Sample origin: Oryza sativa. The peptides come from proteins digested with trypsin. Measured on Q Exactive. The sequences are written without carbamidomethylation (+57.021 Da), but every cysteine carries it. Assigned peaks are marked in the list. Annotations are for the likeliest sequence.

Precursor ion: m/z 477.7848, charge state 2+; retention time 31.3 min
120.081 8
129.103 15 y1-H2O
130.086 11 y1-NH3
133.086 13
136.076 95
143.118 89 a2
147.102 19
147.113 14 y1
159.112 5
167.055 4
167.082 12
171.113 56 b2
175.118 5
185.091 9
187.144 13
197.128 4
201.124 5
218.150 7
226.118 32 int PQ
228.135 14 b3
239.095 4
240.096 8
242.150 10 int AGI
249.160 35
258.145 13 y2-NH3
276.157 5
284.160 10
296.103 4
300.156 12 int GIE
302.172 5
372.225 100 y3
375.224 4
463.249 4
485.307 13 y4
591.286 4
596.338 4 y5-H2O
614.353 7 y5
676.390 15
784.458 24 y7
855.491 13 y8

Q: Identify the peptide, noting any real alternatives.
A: VAGIEIPQK, probability 99%

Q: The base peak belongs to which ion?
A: The ion y3 accounts for m/z 372.225: the last 3 residues (PQK), charge 1+.

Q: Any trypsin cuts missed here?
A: None present.

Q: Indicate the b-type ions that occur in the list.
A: b2 and b3.